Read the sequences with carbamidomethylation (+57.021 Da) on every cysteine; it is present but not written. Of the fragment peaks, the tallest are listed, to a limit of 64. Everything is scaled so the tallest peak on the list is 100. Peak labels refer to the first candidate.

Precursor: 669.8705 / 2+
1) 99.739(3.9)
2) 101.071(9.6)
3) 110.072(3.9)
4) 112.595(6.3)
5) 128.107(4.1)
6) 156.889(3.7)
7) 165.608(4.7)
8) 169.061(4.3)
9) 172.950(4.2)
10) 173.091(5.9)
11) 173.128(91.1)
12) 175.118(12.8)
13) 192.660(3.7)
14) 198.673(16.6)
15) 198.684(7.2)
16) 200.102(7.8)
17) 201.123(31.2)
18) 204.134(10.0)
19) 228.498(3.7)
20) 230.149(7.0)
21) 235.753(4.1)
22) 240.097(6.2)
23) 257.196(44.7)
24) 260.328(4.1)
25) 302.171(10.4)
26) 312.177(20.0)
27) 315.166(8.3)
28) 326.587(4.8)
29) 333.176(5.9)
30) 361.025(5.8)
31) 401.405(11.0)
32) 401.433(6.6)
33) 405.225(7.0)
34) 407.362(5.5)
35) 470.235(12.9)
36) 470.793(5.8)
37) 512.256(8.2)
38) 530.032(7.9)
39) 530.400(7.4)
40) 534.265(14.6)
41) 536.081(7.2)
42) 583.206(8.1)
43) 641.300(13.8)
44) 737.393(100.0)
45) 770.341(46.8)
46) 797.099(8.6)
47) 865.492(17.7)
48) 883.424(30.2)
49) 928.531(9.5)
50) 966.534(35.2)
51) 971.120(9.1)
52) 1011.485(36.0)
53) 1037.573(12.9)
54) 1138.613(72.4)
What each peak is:
ion	m/z
imm(H)	110.07
internal TA	173.09
a2	173.13
b2	201.12
y2	204.13
internal TK	230.15
b3	302.17
y3-H2O	315.17
y3	333.18
internal PGLH	405.23
y4	470.24
internal PGLHE	534.27
y7	737.39
y8	865.49
y9	966.53
y10	1037.57
y11	1138.61
Rank 1: TVTATKPGLHEGK
How sure: 99%
Mods: none
Calculated mass: 1337.7303 Da
Mass error: -2.9 ppm
Explained intensity: 52%
Backbone bonds with an ion: 8 of 12
Taxon: Schistosoma mansoni
Measured neutral mass: 1337.726 Da
Order not fixed by the main ion series: T1-V2, P7-L9, G12-K13
Likely co-fragmented peptide: AQQQIEEAEHR, 2+, precursor 669.82. Ions: y1 175.12, b2 200.10, y2 312.18, y4 512.26, y5 641.30, y6 770.34, y7 883.42, y8 1011.49

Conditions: The sample derives from Schistosoma mansoni. The sample: material: esophageal fragment of adult worm; time: adult, 45 days after mouse infection. The protease here was trypsin. Data were collected on Q Exactive HF.